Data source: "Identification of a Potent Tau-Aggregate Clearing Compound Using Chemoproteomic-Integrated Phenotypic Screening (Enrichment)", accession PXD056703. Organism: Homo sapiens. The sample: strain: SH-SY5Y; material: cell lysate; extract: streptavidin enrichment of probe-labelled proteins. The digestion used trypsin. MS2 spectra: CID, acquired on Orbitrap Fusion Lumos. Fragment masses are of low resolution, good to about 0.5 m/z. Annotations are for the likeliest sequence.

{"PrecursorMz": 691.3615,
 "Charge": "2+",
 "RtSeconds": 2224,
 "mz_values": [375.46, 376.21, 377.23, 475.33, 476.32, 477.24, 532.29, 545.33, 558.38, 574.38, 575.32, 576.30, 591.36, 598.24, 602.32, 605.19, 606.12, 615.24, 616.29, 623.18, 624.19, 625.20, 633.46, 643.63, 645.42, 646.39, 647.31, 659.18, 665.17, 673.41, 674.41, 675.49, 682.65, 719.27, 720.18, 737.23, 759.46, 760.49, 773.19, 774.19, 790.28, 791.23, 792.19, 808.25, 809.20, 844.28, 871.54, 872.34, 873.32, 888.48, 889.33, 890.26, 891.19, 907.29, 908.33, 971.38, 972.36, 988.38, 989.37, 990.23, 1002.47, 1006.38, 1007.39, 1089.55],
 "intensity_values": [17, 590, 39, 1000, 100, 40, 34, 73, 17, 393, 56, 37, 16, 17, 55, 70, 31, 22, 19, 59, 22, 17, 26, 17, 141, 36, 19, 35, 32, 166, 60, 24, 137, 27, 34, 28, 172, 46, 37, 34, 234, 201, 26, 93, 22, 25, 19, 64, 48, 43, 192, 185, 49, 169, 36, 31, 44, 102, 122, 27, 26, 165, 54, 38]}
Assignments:
y1 +K(tmt) 376.21
y2 +V 475.33
y3 +V 574.38
y4 +A 645.42
y5 +N 759.46
y6 +E 888.48
y7 +N 1002.47
y8 +S 1089.55
y8 2+ 545.33
b5 623.18
b6 +N 737.23
b7 +A 808.25
b8 +V 907.29
b9 +V 1006.38
b5-H2O 605.19
b6-H2O 719.27
b6-NH3 720.18
b7-H2O 790.28
b8-H2O 889.33
b9-H2O 988.38
b9-NH3 989.37
p-H2O 2+ 682.65
y1 M+1 377.23
y2 M+1 476.32
y3 M+1 575.32
b5 M+1 624.19
y4 M+1 646.39
y5 M+1 760.49
b7 M+1 809.20
b8 M+1 908.33
b9-NH3 M+1 990.23
b9 M+1 1007.39
Match: EYSNENAVVK(tmt)
ID confidence: confident
PTMs: a TMT 6/10/11-plex tag on K10; Molecular formula: C57[13C]4H97N14[15N]O21; Monoisotopic mass: 1380.7088 Da; Precursor error: -0.3 ppm; Cleavages seen: 8 of 9; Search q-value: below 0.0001; Species: Homo sapiens